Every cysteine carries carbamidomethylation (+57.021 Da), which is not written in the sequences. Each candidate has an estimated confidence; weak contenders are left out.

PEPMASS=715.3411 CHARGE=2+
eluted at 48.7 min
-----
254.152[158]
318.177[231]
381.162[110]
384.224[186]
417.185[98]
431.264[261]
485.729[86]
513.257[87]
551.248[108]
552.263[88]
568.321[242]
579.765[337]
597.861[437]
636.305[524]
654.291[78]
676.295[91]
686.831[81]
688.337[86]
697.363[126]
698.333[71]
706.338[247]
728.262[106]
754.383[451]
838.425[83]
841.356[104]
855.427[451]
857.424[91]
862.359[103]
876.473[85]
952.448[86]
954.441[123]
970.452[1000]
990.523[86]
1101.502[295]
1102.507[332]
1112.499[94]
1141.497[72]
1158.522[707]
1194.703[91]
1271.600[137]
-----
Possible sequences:
1. GTLGMDTGEHLGNK (99%)
Monoisotopic mass: 1428.6667 Da
Precursor mass error: +0.6 ppm
Explained intensity: 76%
Bonds covered: 11 of 13
Measured neutral mass: 1428.668 Da
Order not fixed by the main ion series: G12-K14
Peak annotations: 318.18 is y3, 431.26 is y4, 568.32 is y5, 697.36 is y6, 754.38 is y7, 855.43 is y8, 970.45 is y9, 485.73 is y9^2, 1101.50 is y10, 551.25 is y10^2, 1158.52 is y11, 579.77 is y11^2, 1271.60 is y12, 636.31 is y12^2, 686.83 is y13^2, 676.30 is b7, 862.36 is b9, 1112.50 is b11, 952.45 is y9-H2O, 1141.50 is y11-NH3, 254.15 is b3-H2O, 706.34 is precursor-H2O^2, 1102.51 is y10 iso1

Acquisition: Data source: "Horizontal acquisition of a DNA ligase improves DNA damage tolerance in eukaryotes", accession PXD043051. Sample species: Adineta vaga. Digested with trypsin. MS instrument: timsTOF Pro.